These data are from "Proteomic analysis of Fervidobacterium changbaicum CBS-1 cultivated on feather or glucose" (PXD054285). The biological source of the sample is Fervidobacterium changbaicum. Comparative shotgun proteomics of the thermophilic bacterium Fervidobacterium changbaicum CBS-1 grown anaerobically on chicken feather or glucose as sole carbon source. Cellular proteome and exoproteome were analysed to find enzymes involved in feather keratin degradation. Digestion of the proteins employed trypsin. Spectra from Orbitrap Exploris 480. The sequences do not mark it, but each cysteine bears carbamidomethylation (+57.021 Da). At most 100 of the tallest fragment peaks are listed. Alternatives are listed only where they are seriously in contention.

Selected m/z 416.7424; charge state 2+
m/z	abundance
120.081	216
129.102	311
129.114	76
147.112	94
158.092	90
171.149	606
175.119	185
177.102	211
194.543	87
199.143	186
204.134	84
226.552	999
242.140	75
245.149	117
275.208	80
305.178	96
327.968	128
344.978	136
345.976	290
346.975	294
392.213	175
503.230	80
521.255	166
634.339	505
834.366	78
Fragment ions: 129.102 y1-H2O; 147.112 y1; 171.149 a2; 199.143 b2; 204.134 y2; 305.178 y3; 392.213 y4; 521.255 y5; 634.339 y6
Peptide call: VVIESTGK
Est. probability: 99%
Modified residues: none | Chemical formula: C36H65N9O13 | Monoisotopic mass: 831.4702 Da | Precursor mass error: +0.1 ppm | Share of listed intensity explained: 41% | Bond coverage: 6 of 7 | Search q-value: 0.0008 | Precursor neutral mass: 831.470 Da